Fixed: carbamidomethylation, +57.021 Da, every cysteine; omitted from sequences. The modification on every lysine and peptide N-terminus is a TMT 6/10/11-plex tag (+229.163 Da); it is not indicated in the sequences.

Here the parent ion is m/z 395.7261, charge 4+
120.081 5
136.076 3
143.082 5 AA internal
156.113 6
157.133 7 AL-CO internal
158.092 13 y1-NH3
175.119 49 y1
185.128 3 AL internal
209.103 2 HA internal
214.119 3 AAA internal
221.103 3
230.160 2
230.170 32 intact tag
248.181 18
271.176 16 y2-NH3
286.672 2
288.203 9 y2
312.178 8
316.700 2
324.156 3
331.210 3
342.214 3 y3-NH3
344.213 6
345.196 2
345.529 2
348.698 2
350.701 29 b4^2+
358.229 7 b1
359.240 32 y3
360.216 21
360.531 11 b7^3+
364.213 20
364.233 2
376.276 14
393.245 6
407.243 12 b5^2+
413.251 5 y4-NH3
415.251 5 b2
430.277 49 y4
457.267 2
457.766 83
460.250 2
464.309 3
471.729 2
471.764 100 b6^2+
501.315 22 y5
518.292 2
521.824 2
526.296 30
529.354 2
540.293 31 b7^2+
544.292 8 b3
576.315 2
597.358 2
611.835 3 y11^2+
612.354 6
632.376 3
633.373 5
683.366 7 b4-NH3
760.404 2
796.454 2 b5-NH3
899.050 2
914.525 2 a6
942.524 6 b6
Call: QGERLEHAAALR
Confidence: secure, 99%
Elemental formula: C64[13C]4H115N22[15N]O20
Precursor error: -2.5 ppm
Explained intensity: 63%
Protein match: GRIP1-associated protein 1 (GRIPAP1, Q4V328)
Protein's organism: Homo sapiens
Observed mass: 1578.875 Da

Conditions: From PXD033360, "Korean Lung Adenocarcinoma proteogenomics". Source species: Homo sapiens. Recorded for this sample: material: lung tissue; clinical group: never-smoker lung adenocarcinoma without EGFR or ALK alteration; extract: tryptic peptides, high-pH reversed-phase fraction, global proteome; fraction: 21. The protease used was trypsin. Fragmentation: HCD; instrument: Q Exactive.